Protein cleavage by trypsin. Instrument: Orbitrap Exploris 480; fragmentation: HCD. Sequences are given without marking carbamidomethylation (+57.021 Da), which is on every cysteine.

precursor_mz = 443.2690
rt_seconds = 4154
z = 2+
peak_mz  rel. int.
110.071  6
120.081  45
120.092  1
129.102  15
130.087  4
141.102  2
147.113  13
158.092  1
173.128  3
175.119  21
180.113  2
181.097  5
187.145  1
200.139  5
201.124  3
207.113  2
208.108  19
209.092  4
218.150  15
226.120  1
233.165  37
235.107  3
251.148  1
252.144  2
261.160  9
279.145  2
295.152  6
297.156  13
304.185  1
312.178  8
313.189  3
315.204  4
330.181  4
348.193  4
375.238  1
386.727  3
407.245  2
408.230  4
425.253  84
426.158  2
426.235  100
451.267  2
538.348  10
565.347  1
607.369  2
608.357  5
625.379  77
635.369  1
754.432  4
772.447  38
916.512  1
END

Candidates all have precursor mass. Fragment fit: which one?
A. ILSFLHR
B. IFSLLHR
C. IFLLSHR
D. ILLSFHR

Which one? B, IFSLLHR.

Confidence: 90%
Fragment annotation: 110.071 -> imm(H), 120.081 -> imm(F), 158.092 -> y1-NH3, 173.128 -> SL-CO internal, 175.119 -> y1, 201.124 -> SL internal, 207.113 -> FS-CO internal, 233.165 -> a2, 235.107 -> FS internal, 261.160 -> b2, 295.152 -> y2-NH3, 304.185 -> y5-H2O²⁺, 312.178 -> y2, 313.189 -> y5²⁺, 330.181 -> b3-H2O, 348.193 -> b3, 386.727 -> y6²⁺, 451.267 -> SLLH internal, 538.348 -> y4, 607.369 -> y5-H2O, 608.357 -> y5-NH3, 625.379 -> y5, 754.432 -> y6-H2O, 772.447 -> y6